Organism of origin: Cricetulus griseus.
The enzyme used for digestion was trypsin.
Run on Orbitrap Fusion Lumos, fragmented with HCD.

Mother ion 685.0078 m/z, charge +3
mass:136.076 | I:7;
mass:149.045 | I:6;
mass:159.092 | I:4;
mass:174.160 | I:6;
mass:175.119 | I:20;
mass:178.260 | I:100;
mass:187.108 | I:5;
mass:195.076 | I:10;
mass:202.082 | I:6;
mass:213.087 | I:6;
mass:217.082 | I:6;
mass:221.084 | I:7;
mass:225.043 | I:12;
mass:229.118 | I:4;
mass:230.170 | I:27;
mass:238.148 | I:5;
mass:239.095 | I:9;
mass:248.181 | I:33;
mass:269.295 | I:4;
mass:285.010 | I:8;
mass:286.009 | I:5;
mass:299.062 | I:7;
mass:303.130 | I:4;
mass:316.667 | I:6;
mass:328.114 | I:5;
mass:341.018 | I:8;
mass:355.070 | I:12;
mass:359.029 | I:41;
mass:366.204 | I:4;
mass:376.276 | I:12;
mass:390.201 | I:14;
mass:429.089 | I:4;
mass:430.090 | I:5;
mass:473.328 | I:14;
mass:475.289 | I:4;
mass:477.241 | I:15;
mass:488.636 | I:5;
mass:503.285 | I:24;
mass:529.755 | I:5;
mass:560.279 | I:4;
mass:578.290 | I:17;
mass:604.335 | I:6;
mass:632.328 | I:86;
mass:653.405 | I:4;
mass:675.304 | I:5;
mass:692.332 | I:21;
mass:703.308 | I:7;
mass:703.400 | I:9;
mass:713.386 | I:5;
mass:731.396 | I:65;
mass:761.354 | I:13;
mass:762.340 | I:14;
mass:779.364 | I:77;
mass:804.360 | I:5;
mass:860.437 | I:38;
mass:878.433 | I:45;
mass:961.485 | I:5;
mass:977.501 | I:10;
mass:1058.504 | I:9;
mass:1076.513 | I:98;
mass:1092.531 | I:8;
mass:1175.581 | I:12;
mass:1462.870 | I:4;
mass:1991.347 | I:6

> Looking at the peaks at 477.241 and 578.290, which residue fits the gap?
For a gap of 101.049, the match is threonine (T), with residue mass 101.048.

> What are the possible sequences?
{"(+229.16)-C(+57.02)IEVETDVVSNTSGSAR": "almost certain"}

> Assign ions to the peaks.
175.119: y1; 187.108: internal VS; 202.082: internal SN; 217.082: internal TD; 229.118: internal EV; 230.170: intact tag; 303.130: internal SNT; 390.201: b1; 475.289: a2; 477.241: y5; 503.285: b2; 560.279: y6-H2O; 578.290: y6; 604.335: a3; 632.328: b3; 675.304: y7-NH3; 692.332: y7; 703.400: a4; 713.386: b4-H2O; 731.396: b4; 761.354: y8-H2O; 762.340: y8-NH3; 779.364: y8; 860.437: b5; 878.433: y9; 961.485: b6; 977.501: y10; 1058.504: b7-H2O; 1076.513: b7; 1092.531: y11; 1175.581: b8

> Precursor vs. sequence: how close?
The m/z should be 685.0072 in theory, so the error is +0.9 ppm.

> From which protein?
Exosome component 7 (H671_4g13215, A0A061I7R7), residues 40 to 56 (shared; other genes: 1).

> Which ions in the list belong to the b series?
b1, b2, b3, b4, b5, b6, b7 and b8.

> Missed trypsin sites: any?
None present.